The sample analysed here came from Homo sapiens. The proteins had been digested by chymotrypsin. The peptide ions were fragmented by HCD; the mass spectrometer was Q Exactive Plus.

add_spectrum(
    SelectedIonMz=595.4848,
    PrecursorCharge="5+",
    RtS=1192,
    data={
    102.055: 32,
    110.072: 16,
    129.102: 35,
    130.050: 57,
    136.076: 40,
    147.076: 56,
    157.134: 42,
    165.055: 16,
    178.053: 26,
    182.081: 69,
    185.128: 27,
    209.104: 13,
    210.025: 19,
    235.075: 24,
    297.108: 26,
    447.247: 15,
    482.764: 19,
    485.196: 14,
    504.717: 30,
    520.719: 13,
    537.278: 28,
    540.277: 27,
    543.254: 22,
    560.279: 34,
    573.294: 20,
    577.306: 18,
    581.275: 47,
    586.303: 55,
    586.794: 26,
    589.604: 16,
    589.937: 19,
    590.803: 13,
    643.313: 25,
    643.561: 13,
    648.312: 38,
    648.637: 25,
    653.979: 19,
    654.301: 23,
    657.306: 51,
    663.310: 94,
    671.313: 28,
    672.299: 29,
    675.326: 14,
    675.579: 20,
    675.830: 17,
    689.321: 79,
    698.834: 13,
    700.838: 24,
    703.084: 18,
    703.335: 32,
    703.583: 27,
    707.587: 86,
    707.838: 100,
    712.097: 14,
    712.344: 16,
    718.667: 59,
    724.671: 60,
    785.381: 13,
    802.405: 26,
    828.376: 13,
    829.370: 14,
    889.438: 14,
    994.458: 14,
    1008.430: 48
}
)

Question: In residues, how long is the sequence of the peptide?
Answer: Residue count: 26.

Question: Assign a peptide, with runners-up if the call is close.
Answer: ALAHKEDKADTDTSC(cam)RSTPSLERQEQ - very high, 99%

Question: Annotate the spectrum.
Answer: Imm-E 102.06, Imm-H 110.07, y1-NH3 130.05, y1 147.08, a2 157.13, b2 185.13, b8++ 447.25, b9++ 482.76, b10++ 540.28, y4-NH3 543.25, y4 560.28, y25^5 581.28, b11++ 590.80, b12++ 648.31, b18+++ 663.31, y5-H2O 671.31, y5-NH3 672.30, y5 689.32, b13++ 698.83, b20+++ 724.67, y6-NH3 785.38, y6 802.41, y7 889.44, b18++ 994.46